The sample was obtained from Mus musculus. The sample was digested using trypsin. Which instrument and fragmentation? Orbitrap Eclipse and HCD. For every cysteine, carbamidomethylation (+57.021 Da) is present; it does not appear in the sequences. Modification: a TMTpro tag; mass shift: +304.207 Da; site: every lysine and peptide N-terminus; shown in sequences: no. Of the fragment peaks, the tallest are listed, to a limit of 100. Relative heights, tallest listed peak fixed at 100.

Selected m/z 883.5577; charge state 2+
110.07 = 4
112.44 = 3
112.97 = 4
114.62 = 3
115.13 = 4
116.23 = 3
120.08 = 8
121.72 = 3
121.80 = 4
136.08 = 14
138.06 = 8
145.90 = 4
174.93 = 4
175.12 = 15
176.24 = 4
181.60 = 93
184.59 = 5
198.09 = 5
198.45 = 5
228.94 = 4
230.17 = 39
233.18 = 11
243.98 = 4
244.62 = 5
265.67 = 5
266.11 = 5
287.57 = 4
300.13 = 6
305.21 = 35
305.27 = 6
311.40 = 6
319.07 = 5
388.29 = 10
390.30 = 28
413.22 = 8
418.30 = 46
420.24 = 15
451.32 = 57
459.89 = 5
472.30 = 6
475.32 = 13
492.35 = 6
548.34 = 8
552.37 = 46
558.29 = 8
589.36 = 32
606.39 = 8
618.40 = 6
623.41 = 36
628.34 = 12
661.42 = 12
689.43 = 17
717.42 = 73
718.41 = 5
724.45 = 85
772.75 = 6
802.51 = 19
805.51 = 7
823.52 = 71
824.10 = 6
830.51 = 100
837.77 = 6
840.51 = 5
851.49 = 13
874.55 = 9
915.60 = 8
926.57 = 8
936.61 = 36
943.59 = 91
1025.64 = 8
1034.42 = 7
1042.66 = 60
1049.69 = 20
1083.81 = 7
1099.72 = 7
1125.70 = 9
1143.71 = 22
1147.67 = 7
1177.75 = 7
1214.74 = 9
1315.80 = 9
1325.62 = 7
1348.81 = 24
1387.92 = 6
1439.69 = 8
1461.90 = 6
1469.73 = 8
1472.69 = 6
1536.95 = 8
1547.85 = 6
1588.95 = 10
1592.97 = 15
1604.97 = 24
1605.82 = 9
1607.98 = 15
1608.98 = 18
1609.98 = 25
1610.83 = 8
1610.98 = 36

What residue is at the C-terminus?
K, that is, lysine.

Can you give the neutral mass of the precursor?
1765.101 Da, found by subtracting 1.00728 from the m/z and multiplying the difference by 2.

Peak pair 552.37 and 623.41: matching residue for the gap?
For a gap of 71.04, the match is alanine (A), with residue mass 71.04.

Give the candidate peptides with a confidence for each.
  LGNQLIVTATK - 0.99

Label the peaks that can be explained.
GNQ internal = 300.13, cleaved tag = 305.21, a1 = 390.30, GNQL internal = 413.22, b1 = 418.30, y1 = 451.32, b2 = 475.32, y2 = 552.37, b3 = 589.36, y3 = 623.41, a4 = 689.43, b4 = 717.42, y4 = 724.45, a5 = 802.51, y5-H2O = 805.51, y5 = 823.52, b5 = 830.51, precursor-H2O++ = 874.55, a6 = 915.60, b6-NH3 = 926.57, y6 = 936.61, b6 = 943.59, b7-NH3 = 1025.64, b7 = 1042.66, y7 = 1049.69, b8-H2O = 1125.70, b8 = 1143.71, y8 = 1177.75, b9 = 1214.74, b10 = 1315.80, y10 = 1348.81